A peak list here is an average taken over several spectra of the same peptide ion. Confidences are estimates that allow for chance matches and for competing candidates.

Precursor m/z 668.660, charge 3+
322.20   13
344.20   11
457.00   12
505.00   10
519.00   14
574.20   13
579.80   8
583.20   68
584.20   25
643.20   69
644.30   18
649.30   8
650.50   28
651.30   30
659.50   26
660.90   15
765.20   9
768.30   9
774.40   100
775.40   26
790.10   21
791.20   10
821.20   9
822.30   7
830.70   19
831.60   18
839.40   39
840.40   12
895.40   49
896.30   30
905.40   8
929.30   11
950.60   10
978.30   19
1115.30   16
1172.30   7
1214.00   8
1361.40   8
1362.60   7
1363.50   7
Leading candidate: TIELPEGVEM(ox)VM(ox)PGDNIK - 99%
Elemental formula: C85H142N20O31S2
Calculated monoisotopic mass: 2002.9591 Da
Bonds covered: 9 of 17
Fragment matches: 322.20 y6(2+) | 344.20 b3 | 457.00 b4 | 519.00 y9(2+) | 574.20 y10-H2O(2+) | 583.20 y10(2+) | 643.20 y6 | 644.30 y6 13C | 765.20 y14-H2O(2+) | 774.40 y14(2+) | 790.10 y7 | 791.20 y7 13C | 821.20 b8-H2O | 830.70 y15(2+) | 839.40 b8 | 840.40 b8 13C | 895.40 y16(2+) | 929.30 b17(2+) | 1115.30 b10 | 1361.40 b12 | 1362.60 b12 13C

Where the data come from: Species of origin: Escherichia coli. Precursors were fragmented using CID. Fragment masses are of low resolution, good to about 0.5 m/z.